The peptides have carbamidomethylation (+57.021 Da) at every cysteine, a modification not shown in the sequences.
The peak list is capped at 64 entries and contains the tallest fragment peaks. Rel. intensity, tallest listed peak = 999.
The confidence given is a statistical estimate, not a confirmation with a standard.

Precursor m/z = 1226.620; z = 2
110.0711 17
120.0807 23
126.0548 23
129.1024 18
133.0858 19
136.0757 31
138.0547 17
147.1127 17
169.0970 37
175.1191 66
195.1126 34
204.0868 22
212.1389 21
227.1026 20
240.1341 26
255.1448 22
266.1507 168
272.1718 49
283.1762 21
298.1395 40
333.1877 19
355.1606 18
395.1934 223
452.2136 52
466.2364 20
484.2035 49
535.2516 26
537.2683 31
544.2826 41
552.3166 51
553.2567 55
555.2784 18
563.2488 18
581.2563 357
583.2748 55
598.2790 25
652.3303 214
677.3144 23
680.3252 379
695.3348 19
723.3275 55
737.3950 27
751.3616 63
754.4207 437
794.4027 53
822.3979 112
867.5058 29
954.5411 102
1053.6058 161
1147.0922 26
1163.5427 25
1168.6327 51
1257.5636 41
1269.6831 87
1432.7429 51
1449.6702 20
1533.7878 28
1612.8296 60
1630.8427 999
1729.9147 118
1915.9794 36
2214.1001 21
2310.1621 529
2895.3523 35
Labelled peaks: imm. Y at 136.0757 | internal AP at 169.0970 | y1 at 175.1191 | internal PP at 195.1126 | a3 at 212.1389 | b3 at 240.1341 | y2-NH3 at 255.1448 | internal APP at 266.1507 | y2 at 272.1718 | internal PAE at 298.1395 | internal PAEG at 355.1606 | internal PPAE at 395.1934 | internal PPAEG at 452.2136 | internal PAEGE at 484.2035 | b6 at 537.2683 | y5 at 544.2826 | internal PPAEGE at 581.2563 | internal PAEGEV at 583.2748 | internal PTYTDV at 677.3144 | a8 at 695.3348 | b8 at 723.3275 | y7-NH3 at 737.3950 | y7 at 754.4207 | a9 at 794.4027 | b9 at 822.3979 | y8 at 867.5058 | y9 at 954.5411 | y10 at 1053.6058 | y11 at 1168.6327 | y12 at 1269.6831 | y13 at 1432.7429 | y14 at 1533.7878 | y15-H2O at 1612.8296 | y15 at 1630.8427 | y16 at 1729.9147 | y18 at 1915.9794 | y22 at 2310.1621
Top hit: AAPPAEGEVPTYTDVSIPLGSQPR
Confidence: very strong
Modifications: none
Elemental formula: C108H170N28O37
Source protein: Actin-interacting protein 1 (LOC118277804, A0A9R0EYT5)
Order taken from the database: P4-E6, G7-E8, P18-L19, G20-Q22

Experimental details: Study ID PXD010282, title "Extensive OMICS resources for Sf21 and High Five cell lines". Species listed for the study: Spodoptera frugiperda and Trichoplusia ni. The sample: strain: Sf21; material: cells; extract: tryptic peptides, high pH reversed-phase prefractionated; method: MaxQuant Andromeda peak list, HCD FTMS. enzyme=trypsin. The software merged each recognised isotope cluster into one peak at charge 1.